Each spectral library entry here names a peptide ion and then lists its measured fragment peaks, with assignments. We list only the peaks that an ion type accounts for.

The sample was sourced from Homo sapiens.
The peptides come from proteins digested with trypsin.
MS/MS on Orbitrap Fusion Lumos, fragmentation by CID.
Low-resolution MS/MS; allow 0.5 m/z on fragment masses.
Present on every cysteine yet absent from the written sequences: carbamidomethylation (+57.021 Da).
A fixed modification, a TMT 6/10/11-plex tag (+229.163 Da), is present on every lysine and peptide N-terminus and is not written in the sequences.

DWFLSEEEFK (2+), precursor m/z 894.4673
345.2 438 b1
376.3 260 y1
503.4 144 a2
523.4 498 y2
531.3 347 b2
650.4 215 a3
652.4 376 y3
678.4 789 b3
763.5 160 a4 or y4-18
781.5 441 y4
791.5 913 b4
850.5 108 a5
860.4 77 b5-18
878.5 312 b5
879.4 129 b5+i
885.6 499 prec-18^2
910.6 225 y5
989.6 158 b6-18
997.6 999 y6
998.5 83 y6+i
1007.6 423 b6
1108.6 78 a7
1110.6 746 y7
1111.7 102 y7+i
1136.6 474 b7
1257.8 527 y8
1265.8 526 b8
1412.8 356 b9
1443.8 563 y9
How sure: very strong, 99%

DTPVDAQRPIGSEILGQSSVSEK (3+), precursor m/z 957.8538
345.2 71 b1
376.2 53 y1
446.2 70 b2
592.4 169 y3
642.4 60 b4
739.4 50 b5-18
757.4 620 b5
758.5 68 b5+i
778.5 36 y5
798.9 196 b13^2
828.6 32 b6
855.0 75 b14^2
865.5 95 y6
866.6 33 y6+i
911.6 136 b15^2
928.5 35 a7
1004.2 87 b17^2
1033.6 33 y8-17
1050.6 150 y8
1058.2 999 y18^2
1082.2 44 b19-18^2
1091.1 49 b19^2
1115.6 71 y19^2
1163.6 55 y9
1184.1 50 b21^2
1204.7 30 y21-18^2
1213.8 219 y21^2
1239.8 87 b22-18^2
1248.7 148 b22^2
1264.4 309 y22^2
1276.8 42 y10
1759.8 44 y15
1761.0 37 y15+i
How sure: very strong, 99%

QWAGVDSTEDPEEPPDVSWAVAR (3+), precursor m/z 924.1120
416.3 28 y4
501.0 42 y9^2
549.6 999 y10^2
602.4 46 y5
614.0 32 y11^2
615.4 45 b3
689.5 139 y6
690.4 46 y6+i
727.2 378 y13^2
771.5 91 b5
772.7 44 b5+i
784.8 134 y14^2
788.5 34 y7
828.6 53 b13-18^2
837.8 223 b13^2
903.5 76 y8
904.6 36 y8+i
973.6 35 b7
1097.7 590 y10
1203.7 152 b9
1204.7 125 b9+i
1318.7 353 b10
1319.7 294 b10+i
1673.8 311 b13
How sure: very strong, 99%

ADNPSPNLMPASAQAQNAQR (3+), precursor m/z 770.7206
303.2 55 y2
374.2 56 y3
488.3 146 y4
520.0 999 b8^2
530.4 98 b3
531.3 33 b3+i
571.6 803 y11^2
585.6 341 b9^2
616.4 149 y5
617.4 60 y5+i
637.3 88 y12^2
687.4 134 y6
688.3 55 y6+i
696.5 28 b5-18
714.4 218 b5
715.5 100 b5+i
815.5 152 y7
816.5 71 y7+i
847.8 81 b15^2
886.5 62 y8
887.5 33 y8+i
925.6 55 b7
926.6 36 b7+i
973.6 59 y9
974.6 43 y9+i
1038.6 143 b8
1039.6 108 b8+i
1124.6 103 y11-17
1125.6 85 y11-17+i
1141.7 462 y11
1169.7 453 b9
How sure: very strong, 99%

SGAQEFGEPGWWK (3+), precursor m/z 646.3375
376.3 214 y1
377.4 49 y1+i
452.1 999 y5^2
454.0 97 b7^2
518.4 118 b8^2
562.4 383 y2
563.4 168 y2+i
573.4 49 b4
618.5 31 y8^2
688.8 390 b11^2
702.4 71 b5
703.4 34 b5+i
748.6 38 y3
805.6 28 y4
821.4 210 a6
849.5 77 b6
850.5 53 b6+i
902.6 130 y5
906.6 30 b7
1035.6 322 b8
How sure: very strong, 99%